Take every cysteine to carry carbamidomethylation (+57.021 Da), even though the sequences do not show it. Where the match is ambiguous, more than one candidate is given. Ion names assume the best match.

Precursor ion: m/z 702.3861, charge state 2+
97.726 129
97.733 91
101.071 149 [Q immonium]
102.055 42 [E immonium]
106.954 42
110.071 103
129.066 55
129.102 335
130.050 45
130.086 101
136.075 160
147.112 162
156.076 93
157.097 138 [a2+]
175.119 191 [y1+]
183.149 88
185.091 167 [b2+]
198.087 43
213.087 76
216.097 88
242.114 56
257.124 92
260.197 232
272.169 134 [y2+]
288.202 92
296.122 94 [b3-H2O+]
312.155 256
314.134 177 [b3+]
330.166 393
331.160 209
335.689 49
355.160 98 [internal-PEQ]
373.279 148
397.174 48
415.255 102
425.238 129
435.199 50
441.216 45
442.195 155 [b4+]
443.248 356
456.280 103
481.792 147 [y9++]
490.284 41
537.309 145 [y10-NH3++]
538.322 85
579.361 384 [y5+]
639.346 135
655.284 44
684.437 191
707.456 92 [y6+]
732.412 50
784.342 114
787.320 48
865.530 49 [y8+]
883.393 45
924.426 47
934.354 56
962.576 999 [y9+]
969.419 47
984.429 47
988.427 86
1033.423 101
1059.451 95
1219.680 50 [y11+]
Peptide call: SPEQPGTKPPLPR (very strong, 99%)
Modified residues: none
Elemental formula: C62H102N18O19
Error: +0.6 ppm
Intensity explained: 38%
Backbone bonds with an ion: 8 of 12
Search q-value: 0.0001
From protein: Capping protein inhibiting regulator of actin like (Cracdl, E9Q3M9)
Organism: Mus musculus
Measured neutral mass: 1402.758 Da

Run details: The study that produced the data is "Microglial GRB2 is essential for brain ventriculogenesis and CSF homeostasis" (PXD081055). organism=Mus musculus. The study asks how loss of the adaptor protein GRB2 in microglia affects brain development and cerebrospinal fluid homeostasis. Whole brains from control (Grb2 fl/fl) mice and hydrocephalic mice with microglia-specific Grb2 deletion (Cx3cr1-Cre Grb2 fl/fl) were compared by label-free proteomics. Sample details: material: whole brain; genotype: wild type (Grb2 fl/fl control). Digestion: trypsin. How were the spectra acquired? On Q Exactive Plus, using HCD.